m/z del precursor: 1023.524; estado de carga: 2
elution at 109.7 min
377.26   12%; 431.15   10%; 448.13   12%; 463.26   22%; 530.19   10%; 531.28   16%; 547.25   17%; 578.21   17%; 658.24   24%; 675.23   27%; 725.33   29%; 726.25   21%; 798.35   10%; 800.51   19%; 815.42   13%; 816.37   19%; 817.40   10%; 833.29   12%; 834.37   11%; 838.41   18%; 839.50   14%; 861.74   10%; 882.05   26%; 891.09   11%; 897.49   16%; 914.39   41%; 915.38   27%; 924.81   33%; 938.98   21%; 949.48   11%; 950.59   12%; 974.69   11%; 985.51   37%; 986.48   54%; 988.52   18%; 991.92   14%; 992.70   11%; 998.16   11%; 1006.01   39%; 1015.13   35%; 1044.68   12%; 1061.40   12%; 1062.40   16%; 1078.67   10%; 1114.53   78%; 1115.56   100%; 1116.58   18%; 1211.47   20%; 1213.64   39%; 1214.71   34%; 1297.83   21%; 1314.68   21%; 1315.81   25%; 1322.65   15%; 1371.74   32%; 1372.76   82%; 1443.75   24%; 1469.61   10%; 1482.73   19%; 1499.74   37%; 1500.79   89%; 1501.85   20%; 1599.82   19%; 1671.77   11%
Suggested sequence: AVNYVGAGTVEFIM(+15.99)DSK(+229.16) (prob. 99%)
Formula: C88[13C]4H145N20[15N]O29S
Calculated mass: 2045.0342 Da
Bond coverage: 11 of 16
From protein: Methylcrotonoyl-CoA carboxylase subunit alpha, mitochondrial (MCCC1, Q96RQ3)
Protein positions: 312-328
Neutral mass: 2045.033 Da
Ion assignments: 1114.53 y7+, 914.39 b10-H2O+, 1213.64 y8+, 985.51 y6+, 1499.74 y12+, 1214.71 y8+ iso1, 1371.74 y10+, 725.33 y4+, 675.23 b7+, 915.38 b10-H2O+ iso1, 658.24 b7-NH3+, 463.26 y2+, 1314.68 y9+, 1482.73 y12-NH3+, 816.37 b9-NH3+, 838.41 y5+, 547.25 b5+, 578.21 y3+, 815.42 b9-H2O+, 1061.40 b11+, 448.13 b4+, 833.29 b9+, 530.19 b5-NH3+, 431.15 b4-NH3+, 817.40 b9-NH3+ iso1

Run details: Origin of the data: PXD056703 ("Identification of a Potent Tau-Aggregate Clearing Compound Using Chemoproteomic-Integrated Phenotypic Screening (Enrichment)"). Taxonomy: Homo sapiens. Proteolysis was carried out with trypsin. The peptide ions were fragmented by CID; the mass spectrometer was Orbitrap Fusion Lumos. Fragment tolerance: 0.5 m/z.